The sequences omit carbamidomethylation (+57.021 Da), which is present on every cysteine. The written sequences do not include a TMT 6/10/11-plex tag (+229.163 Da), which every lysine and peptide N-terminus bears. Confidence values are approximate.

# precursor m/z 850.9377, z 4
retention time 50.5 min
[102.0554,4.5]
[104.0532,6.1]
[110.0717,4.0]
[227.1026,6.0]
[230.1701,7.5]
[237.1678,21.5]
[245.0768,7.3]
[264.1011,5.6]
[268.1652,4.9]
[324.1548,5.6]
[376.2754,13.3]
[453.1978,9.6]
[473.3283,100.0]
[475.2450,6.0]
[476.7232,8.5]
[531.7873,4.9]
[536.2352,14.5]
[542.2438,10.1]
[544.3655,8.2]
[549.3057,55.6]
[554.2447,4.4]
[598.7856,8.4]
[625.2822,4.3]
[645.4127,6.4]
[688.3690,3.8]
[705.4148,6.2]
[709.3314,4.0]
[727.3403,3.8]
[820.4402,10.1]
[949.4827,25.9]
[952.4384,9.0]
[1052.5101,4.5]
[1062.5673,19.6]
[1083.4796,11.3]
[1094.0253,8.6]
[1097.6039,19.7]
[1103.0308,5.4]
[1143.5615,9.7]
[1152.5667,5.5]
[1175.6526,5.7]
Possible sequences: {"FQSLDELLGEDTPEYHTVPPEETAPK": "90%"}
Calculated mass: 3399.7128 Da
Error: +2.6 ppm
Intensity explained: 80%
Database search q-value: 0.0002
Measured neutral mass: 3399.722 Da
Order not fixed by the main ion series: F1-L4, G9-H16, P19-E22
Peaks accounted for: 102.0554 = immonium E, 110.0717 = immonium H, 227.1026 = internal-PE, 230.1701 = whole tag, 237.1678 = y2++, 245.0768 = internal-DE, 324.1548 = internal-PPE, 376.2754 = y1, 453.1978 = internal-PPEE, 473.3283 = y2, 544.3655 = y3, 549.3057 = y8++, 554.2447 = internal-PPEET, 625.2822 = internal-PPEETA, 645.4127 = y4, 705.4148 = b4, 727.3403 = internal-PEYHTV, 820.4402 = b5, 949.4827 = b6, 1052.5101 = b16++, 1062.5673 = b7, 1094.0253 = b17-H2O++, 1097.6039 = y8, 1103.0308 = b17++, 1143.5615 = b18-H2O++, 1152.5667 = b18++, 1175.6526 = b8

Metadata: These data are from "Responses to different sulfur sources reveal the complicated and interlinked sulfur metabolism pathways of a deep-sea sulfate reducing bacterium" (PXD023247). Sample source (organism): Oceanidesulfovibrio marinus. Experimental condition: run type: fraction series; strain: CS1; material: cells. Protein cleavage by trypsin. The measurements used Q Exactive Plus as the mass spectrometer and HCD for fragmentation.